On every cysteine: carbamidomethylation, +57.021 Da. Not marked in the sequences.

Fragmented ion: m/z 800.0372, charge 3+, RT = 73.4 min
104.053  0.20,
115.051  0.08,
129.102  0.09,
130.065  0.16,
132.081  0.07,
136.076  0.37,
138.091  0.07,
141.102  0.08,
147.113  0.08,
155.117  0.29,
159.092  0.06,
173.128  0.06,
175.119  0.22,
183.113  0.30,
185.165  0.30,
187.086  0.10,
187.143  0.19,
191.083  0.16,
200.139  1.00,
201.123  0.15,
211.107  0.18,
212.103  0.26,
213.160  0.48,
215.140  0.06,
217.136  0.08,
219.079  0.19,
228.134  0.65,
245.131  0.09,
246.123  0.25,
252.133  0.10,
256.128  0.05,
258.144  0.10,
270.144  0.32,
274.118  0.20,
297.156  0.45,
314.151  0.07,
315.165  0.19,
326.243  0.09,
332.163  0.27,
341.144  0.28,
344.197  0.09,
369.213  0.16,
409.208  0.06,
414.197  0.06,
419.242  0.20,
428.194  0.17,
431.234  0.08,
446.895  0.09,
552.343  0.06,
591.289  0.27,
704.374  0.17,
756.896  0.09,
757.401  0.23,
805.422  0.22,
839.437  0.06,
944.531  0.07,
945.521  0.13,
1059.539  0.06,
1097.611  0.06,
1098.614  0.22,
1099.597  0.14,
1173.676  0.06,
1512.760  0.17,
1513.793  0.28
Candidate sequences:
1. SWTATTYM[Oxidation]EYETLTLGDMIR (confidence 90%)
Calculated mass: 2397.0868 Da
Precursor mass error: +1.2 ppm
From protein: Dipeptidyl peptidase 1 (CTSC, P53634)
Taxon: Homo sapiens
Peak labels:
104.053  0.20 (imm M),
115.051  0.08 (?),
129.102  0.09 (?),
130.065  0.16 (?),
132.081  0.07 (?),
136.076  0.37 (imm Y),
138.091  0.07 (?),
141.102  0.08 (?),
147.113  0.08 (?),
155.117  0.29 (?),
159.092  0.06 (imm W),
173.128  0.06 (?),
175.119  0.22 (y1),
183.113  0.30 (?),
185.165  0.30 (?),
187.086  0.10 (?),
187.143  0.19 (?),
191.083  0.16 (?),
200.139  1.00 (?),
201.123  0.15 (?),
211.107  0.18 (?),
212.103  0.26 (?),
213.160  0.48 (?),
215.140  0.06 (?),
217.136  0.08 (?),
219.079  0.19 (?),
228.134  0.65 (?),
245.131  0.09 (?),
246.123  0.25 (a2),
252.133  0.10 (?),
256.128  0.05 (?),
258.144  0.10 (?),
270.144  0.32 (?),
274.118  0.20 (b2),
297.156  0.45 (?),
314.151  0.07 (?),
315.165  0.19 (?),
326.243  0.09 (?),
332.163  0.27 (?),
341.144  0.28 (?),
344.197  0.09 (?),
369.213  0.16 (?),
409.208  0.06 (?),
414.197  0.06 (?),
419.242  0.20 (y3),
428.194  0.17 (b4-H2O),
431.234  0.08 (?),
446.895  0.09 (?),
552.343  0.06 (?),
591.289  0.27 (y5),
704.374  0.17 (y6),
756.896  0.09 (?),
757.401  0.23 (?),
805.422  0.22 (y7),
839.437  0.06 (?),
944.531  0.07 (?),
945.521  0.13 (?),
1059.539  0.06 (?),
1097.611  0.06 (?),
1098.614  0.22 (?),
1099.597  0.14 (?),
1173.676  0.06 (?),
1512.760  0.17 (?),
1513.793  0.28 (?)

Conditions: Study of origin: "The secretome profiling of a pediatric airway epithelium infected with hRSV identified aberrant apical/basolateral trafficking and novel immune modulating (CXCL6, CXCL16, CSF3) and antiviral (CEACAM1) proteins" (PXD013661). The specimen is from Homo sapiens. Experimental condition: material: well-differentiated pediatric bronchial epithelial cell culture secretome; time: 96 hours post-infection. enzyme=trypsin. Fragment spectra were generated by HCD and measured on Q Exactive.